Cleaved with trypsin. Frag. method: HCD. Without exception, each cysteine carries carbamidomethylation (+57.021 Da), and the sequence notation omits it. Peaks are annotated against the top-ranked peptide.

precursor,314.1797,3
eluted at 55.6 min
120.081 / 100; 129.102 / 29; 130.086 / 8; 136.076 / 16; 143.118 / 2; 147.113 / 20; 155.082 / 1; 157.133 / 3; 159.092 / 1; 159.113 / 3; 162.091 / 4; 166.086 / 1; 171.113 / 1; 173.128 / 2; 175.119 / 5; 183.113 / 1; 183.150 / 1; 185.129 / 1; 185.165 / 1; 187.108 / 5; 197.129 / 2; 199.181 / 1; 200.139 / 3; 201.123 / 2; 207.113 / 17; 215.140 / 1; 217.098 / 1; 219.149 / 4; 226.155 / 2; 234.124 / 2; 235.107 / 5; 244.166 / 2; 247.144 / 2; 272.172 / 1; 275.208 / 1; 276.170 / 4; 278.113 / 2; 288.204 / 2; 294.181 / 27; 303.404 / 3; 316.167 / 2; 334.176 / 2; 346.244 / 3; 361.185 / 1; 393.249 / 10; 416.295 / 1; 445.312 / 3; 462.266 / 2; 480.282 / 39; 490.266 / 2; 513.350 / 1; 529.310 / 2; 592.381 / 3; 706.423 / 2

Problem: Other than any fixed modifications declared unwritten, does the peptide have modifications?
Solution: Modifications to report: none.

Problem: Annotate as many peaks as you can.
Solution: 120.081 is Imm-F | 129.102 is y1-H2O | 130.086 is y1-NH3 | 136.076 is Imm-Y | 143.118 is VA-CO internal | 147.113 is y1 | 171.113 is VA internal | 200.139 is AK internal | 207.113 is a2 | 217.098 is b2-H2O | 219.149 is FV-CO internal | 235.107 is b2 | 247.144 is FV internal | 275.208 is y2 | 278.113 is YN internal | 346.244 is y3 | 361.185 is NFV internal | 445.312 is y4 | 592.381 is y5 | 706.423 is y6

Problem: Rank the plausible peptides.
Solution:
#1 AYNFVAKK | 0.99

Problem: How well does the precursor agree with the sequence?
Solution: Compared with the calculated m/z (314.1799), the error amounts to -0.6 ppm.

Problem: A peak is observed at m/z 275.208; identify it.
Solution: m/z: 275.208 | Ion: y2 | Description: the last 2 residues (KK), charge 1+

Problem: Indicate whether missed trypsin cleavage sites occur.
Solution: 1 altogether: after K7.